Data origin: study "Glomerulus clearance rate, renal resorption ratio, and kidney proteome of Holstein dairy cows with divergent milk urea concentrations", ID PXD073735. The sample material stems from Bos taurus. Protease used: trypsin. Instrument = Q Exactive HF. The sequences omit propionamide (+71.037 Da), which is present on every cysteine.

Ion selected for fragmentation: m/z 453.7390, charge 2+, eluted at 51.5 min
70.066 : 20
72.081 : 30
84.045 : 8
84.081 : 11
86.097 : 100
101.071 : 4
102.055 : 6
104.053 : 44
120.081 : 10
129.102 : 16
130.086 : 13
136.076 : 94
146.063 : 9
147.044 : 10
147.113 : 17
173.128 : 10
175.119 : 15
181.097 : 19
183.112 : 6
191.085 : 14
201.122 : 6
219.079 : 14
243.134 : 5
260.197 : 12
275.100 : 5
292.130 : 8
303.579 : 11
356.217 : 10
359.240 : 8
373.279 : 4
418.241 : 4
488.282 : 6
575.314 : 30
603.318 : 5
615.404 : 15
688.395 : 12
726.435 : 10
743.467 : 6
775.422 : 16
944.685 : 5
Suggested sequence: MSISEALR (99%)
Elemental formula: C37H67N11O13S
Bond coverage: 6 of 7
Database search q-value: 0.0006
Taxon: Bos taurus
Assignments:
imm E-H2O	84.05
imm L/I	86.10
imm E	102.06
imm M	104.05
internal SI-CO	173.13
y1	175.12
internal SI-H2O	183.11
a2	191.09
internal SI	201.12
b2	219.08
y3	359.24
y4	488.28
y5	575.31
y6	688.40
y7	775.42